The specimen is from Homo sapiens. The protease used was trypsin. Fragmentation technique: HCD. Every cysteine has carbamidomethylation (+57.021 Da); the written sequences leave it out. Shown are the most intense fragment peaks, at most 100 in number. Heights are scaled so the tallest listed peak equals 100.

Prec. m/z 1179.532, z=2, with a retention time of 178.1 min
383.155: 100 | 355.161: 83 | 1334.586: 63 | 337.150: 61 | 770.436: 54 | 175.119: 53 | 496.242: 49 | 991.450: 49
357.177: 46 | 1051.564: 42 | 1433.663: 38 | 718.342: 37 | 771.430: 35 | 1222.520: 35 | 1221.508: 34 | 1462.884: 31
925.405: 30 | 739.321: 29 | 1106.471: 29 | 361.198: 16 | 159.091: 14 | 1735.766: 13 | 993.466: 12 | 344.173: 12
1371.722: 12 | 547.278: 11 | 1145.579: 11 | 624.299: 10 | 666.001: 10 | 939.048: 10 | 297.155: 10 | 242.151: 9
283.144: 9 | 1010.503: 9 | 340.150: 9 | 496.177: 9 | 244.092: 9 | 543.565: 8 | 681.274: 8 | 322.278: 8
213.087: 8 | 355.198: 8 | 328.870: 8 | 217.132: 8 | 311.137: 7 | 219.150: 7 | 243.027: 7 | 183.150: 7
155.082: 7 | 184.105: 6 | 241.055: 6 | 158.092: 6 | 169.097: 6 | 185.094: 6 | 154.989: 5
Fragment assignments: y_1-NH3 158.092, immonium W 159.091, y_1 175.119, int. LQ 242.151, int. QD 244.092, y_2-NH3 344.173, a_4 355.161, int. LQD 357.177, y_2 361.198, b_4 383.155, b_5 496.242, y_3 547.278, b_6 624.299, y_5 718.342, b_7 739.321, b_8 925.405, y_7 991.450, y_8 1106.471, y_9 1221.508, y_9 iso1 1222.520, y_10 1334.586, y_11 1433.663
Putative peptide: (-17.03)-QDGVLQDWVIDDCIGNWWR 0.99
Mods: cyclisation to pyroglutamate on the N-terminus | Elemental formula: C106H148N28O32S | Monoisotopic mass: 2357.0535 Da | Species: Homo sapiens | Measured neutral mass: 2357.049 Da